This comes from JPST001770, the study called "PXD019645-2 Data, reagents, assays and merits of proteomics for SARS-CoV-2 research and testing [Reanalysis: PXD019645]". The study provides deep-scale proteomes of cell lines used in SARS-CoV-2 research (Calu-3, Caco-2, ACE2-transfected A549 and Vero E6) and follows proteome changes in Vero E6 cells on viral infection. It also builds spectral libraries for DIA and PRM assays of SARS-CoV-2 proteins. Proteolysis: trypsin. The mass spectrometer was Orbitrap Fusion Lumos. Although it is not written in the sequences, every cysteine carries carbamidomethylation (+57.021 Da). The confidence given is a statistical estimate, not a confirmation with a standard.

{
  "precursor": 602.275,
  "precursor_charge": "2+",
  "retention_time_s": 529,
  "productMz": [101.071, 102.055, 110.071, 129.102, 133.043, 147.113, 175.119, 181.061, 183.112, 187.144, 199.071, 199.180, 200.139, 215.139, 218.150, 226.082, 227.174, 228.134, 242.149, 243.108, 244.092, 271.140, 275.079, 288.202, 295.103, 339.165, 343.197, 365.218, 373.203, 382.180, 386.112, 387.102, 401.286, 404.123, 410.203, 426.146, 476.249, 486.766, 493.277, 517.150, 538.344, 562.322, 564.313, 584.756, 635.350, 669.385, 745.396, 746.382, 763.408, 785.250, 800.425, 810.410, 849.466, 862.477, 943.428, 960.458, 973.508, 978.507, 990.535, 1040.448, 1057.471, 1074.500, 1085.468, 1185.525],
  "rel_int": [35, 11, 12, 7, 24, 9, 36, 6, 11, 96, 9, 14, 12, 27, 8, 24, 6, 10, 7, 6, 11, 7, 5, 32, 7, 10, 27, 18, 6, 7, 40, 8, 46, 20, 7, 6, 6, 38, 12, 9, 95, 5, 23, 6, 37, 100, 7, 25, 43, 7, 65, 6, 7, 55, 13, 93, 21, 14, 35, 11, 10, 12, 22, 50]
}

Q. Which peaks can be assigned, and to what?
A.
mz,ion
175.119,y_1
288.202,y_2
401.286,y_3
538.344,y_4
669.385,y_5
800.425,y_6
960.458,y_7
1074.500,y_8
244.092,b_2
404.123,b_3
943.428,y_7-NH3
1057.471,y_8-NH3
226.082,b_2-H2O
386.112,b_3-H2O
517.150,b_4-H2O
785.250,b_6-H2O
102.055,a_1
199.180,LL-CO internal
227.174,LL internal
275.079,NC internal
110.071,immonium H
133.043,immonium C(cam)

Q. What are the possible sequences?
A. ENCMMHLLR
Certainty: confident, 99%
Probable co-eluting peptide: TLQVQAAQFAK, 2+, precursor 602.84. Ions: y_1 147.113, b_2 215.139, y_2 218.150, b_3 343.197, y_3 365.218, y_4 493.277, y_5 564.313, y_6 635.350, y_7 763.408, y_8 862.477, y_9 990.535